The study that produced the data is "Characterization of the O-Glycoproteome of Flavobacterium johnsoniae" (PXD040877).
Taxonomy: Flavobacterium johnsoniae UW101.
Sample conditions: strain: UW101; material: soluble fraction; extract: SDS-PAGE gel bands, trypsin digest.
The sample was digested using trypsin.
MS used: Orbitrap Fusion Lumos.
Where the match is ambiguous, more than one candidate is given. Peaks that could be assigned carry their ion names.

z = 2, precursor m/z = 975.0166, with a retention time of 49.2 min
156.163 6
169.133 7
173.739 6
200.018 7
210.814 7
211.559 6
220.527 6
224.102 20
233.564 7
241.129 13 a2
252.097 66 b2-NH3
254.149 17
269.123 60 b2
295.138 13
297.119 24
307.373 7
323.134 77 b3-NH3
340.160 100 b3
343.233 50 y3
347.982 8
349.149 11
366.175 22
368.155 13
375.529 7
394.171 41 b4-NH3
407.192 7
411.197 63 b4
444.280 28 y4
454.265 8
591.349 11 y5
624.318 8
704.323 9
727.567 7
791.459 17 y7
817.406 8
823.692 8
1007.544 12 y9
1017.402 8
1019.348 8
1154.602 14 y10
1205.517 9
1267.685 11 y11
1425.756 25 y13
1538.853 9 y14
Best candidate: [Delta:H(2)C(2)]-QNAAIGTIFTDSIFTPVK
Reliability: 0.90
Close rivals: none in contention
Modified residues: an acetaldehyde adduct on the N-terminus
Error: -6.1 ppm
Backbone bonds with an ion: 11 of 17
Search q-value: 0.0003
Taxon: Flavobacterium johnsoniae
Observed mass: 1948.019 Da